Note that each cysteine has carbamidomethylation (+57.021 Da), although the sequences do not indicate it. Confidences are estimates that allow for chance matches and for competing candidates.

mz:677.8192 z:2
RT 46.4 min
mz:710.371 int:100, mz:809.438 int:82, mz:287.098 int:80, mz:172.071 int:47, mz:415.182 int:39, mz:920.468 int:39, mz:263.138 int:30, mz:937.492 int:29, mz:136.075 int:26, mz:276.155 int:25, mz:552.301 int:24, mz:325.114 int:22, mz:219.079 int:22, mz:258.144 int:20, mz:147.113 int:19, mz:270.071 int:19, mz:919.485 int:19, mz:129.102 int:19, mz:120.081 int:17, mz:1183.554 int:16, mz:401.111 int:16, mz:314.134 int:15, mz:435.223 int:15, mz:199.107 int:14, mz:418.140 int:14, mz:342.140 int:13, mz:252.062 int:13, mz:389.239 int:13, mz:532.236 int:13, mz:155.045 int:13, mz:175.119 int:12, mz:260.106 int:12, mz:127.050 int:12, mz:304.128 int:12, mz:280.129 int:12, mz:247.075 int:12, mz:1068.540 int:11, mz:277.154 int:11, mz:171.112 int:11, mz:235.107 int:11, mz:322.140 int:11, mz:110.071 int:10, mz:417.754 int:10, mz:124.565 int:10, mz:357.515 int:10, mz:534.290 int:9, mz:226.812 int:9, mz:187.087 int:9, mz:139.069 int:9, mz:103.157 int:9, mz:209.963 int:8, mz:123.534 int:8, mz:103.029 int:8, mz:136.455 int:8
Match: GNDMQVGTYIEK (firm, 99%)
Molecular formula: C57H91N15O21S | Theoretical neutral mass: 1353.6235 Da | Explained intensity: 68% | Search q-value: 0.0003 | Precursor neutral mass: 1353.624 Da | Order taken from the database: G1-N2, G7-T8
Ion assignments: 147.113 (y1 +K); 276.155 (y2 +E); 389.239 (y3 +I); 552.301 (y4 +Y); 710.371 (y6 +GT); 809.438 (y7 +V); 937.492 (y8 +Q); 1068.540 (y9 +M); 1183.554 (y10 +D); 172.071 (b2 +GN); 287.098 (b3 +D); 418.140 (b4 +M); 129.102 (y1-18); 258.144 (y2-18); 534.290 (y4-18); 919.485 (y8-18); 920.468 (y8-17); 155.045 (b2-17); 270.071 (b3-17); 401.111 (b4-17); 219.079 (int(DM-28)); 247.075 (int(DM)); 260.106 (int(MQ)); 277.154 (int(YI)); 304.128 (int(GTY-18)); 322.140 (int(GTY)); 435.223 (int(GTYI)); 136.075 (Y immonium)

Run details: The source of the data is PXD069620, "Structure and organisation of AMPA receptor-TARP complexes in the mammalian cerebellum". Species of origin: Sus scrofa domesticus. Sample conditions: material: cerebellar synaptosome AMPA receptor complexes; treatment: GluA4 nanobody (Nb74) pull-down. Digestion enzyme: trypsin. The peptide ions were fragmented by HCD; the mass spectrometer was Q Exactive Plus.